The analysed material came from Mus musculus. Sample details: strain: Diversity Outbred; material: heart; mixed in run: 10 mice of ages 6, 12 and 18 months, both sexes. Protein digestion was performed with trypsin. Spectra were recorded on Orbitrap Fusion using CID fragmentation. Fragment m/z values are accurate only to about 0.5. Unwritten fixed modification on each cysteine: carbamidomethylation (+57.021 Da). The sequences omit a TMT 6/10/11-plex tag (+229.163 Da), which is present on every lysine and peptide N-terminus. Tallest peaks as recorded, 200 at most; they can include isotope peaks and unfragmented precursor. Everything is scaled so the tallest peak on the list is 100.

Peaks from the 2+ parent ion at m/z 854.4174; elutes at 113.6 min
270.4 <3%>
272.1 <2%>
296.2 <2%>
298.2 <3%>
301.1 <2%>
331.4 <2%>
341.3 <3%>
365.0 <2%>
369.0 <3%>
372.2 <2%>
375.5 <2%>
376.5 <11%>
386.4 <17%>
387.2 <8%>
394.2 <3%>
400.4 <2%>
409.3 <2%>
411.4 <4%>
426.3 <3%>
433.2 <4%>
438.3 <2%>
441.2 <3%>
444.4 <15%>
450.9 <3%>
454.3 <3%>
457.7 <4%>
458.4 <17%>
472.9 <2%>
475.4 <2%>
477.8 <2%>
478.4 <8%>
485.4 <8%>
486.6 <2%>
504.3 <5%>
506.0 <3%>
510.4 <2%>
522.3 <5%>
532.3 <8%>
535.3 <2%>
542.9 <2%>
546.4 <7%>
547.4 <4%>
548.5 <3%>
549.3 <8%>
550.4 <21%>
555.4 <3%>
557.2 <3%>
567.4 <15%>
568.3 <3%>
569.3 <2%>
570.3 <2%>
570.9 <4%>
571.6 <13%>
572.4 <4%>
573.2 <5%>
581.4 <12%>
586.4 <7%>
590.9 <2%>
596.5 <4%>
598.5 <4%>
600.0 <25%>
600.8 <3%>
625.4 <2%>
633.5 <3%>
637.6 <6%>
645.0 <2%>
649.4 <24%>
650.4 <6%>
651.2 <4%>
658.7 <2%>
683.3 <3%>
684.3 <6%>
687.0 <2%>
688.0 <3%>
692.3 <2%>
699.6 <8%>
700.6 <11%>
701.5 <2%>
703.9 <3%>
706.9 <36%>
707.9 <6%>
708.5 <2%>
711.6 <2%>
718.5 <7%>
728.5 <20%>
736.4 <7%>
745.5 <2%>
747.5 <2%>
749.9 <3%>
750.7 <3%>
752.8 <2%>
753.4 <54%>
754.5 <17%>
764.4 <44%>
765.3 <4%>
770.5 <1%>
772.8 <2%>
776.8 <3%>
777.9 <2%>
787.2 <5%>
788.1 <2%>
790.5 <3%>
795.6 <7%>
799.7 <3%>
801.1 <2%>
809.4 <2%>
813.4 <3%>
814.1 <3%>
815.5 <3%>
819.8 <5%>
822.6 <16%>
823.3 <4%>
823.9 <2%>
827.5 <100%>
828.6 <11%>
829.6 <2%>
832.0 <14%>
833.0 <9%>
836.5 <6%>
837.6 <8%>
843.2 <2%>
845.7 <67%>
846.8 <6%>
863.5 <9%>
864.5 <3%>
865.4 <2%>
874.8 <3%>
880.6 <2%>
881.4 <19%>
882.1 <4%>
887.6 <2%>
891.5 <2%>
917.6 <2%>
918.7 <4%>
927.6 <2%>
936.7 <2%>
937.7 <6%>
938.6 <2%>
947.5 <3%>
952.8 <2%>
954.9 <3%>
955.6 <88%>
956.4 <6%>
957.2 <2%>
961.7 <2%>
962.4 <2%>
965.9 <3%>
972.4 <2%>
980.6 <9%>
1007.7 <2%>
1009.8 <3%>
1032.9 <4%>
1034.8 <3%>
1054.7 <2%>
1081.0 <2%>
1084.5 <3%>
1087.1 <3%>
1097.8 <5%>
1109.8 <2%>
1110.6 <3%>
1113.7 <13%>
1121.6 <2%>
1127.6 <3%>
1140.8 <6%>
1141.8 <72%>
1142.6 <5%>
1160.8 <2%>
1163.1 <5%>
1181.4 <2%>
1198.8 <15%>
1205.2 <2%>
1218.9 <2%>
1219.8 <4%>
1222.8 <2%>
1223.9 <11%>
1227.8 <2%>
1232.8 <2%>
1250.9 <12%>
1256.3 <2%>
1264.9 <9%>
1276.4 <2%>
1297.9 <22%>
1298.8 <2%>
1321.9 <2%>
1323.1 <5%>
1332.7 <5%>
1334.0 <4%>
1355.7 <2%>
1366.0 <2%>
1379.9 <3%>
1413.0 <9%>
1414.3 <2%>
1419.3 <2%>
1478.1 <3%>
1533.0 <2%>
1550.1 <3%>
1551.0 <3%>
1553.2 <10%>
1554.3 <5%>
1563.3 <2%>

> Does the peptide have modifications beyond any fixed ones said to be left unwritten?
The answer is no.

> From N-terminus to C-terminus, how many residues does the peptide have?
It has 12 residues.

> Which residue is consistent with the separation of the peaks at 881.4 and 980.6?
The spacing comes out at 99.2. That corresponds to valine (V), residue mass 99.1.

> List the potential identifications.
1) VDHFVQWGVDNY (prob. 99%)

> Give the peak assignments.
y3 = 411.4, b2-H2O = 426.3, b2 = 444.4, b6++ = 478.4, y5-H2O = 549.3, y5-NH3 = 550.4, y5 = 567.4, y5 isotope = 568.3, b7++ = 571.6, b3 = 581.4, b8++ = 600.0, a4 = 700.6, b10++ = 706.9, b4 = 728.5, y6 = 753.4, y6 isotope = 754.5, b11++ = 764.4, a5 = 799.7, b5 = 827.5, b5 isotope = 828.6, precursor-H2O++ = 845.7, y7-H2O = 863.5, y7 = 881.4, b6-H2O = 937.7, b6 = 955.6, b6 isotope = 956.4, y8 = 980.6, a7 = 1113.7, y9 = 1127.6, b7 = 1141.8, b8 = 1198.8, y10 = 1264.9, b9 = 1297.9, b9 isotope = 1298.8, b10 = 1413.0

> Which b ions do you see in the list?
b2, b3, b4, b5, b6, b7, b8, b9, b10 and b11.

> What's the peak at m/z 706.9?
The peak at m/z 706.9 comes from b10++, that is, the first 10 residues (VDHFVQWGVD), charge 2+.

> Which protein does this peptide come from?
MICOS complex subunit Mic26 (Apoo, Q9DCZ4), residues 89 to 100.